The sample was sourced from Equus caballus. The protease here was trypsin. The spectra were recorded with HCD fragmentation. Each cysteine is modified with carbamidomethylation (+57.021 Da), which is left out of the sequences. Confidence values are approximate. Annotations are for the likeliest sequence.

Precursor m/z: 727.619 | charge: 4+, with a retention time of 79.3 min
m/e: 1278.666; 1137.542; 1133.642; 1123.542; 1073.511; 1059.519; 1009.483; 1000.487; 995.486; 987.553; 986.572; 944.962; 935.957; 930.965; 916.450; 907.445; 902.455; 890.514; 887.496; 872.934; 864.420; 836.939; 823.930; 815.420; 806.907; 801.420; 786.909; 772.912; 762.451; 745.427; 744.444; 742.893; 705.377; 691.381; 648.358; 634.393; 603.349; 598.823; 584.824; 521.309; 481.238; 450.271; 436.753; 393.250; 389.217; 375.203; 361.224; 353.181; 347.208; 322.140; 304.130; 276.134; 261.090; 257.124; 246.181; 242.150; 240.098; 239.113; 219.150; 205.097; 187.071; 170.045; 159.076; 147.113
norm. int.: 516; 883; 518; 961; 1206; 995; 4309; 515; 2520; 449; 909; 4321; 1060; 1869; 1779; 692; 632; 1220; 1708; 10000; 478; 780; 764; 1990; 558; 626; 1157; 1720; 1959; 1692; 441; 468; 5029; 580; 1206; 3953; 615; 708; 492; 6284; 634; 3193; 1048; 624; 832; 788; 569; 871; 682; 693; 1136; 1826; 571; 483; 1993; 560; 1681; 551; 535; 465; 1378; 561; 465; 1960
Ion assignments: y1 +K at 147.113, y2 +V at 246.181, y3 +F at 393.250, y4 +G at 450.271, y5 +A at 521.309, y6 +I at 634.393, y7 +Q at 762.451, y8 +Q at 890.514, b2 +ME at 261.090, b9 2+ at 598.823, b10 2+ +V at 648.358, b11 2+ +N at 705.377, b12 2+ +Y at 786.909, b13 2+ +G at 815.420, b14 2+ +D at 872.934, b15 2+ +S at 916.450, b16 2+ +G at 944.962, b17 2+ +E at 1009.483, b18 2+ +Q at 1073.511, b19 2+ +Q at 1137.542, y7-NH3 at 745.427, b13-NH3 2+ at 806.907, b14-NH3 2+ at 864.420, b15-H2O 2+ at 907.445, b16-H2O 2+ at 935.957, internal GE-CO at 159.076, internal GE at 187.071, internal GF at 205.097, internal QI at 242.150, internal QQ at 257.124, internal AGF at 276.134, internal AGFV at 375.203
Likeliest peptide: MEVQRRPWLVNYGDSGEQQIAGFVK
Est. probability: 0.99
Modifications: none
Molecular formula: C129H199N37O38S
Theoretical neutral mass: 2906.4497 Da
Explained intensity: 70%
Backbone bonds with an ion: 17 of 24
Observed mass: 2906.447 Da
Likely interfering peptide: SSFFVNGLTLGGQK, charge 2, m/z 727.89; its peaks: b3 at 322.140, y4 at 389.217, y6 at 603.349, y9 at 887.496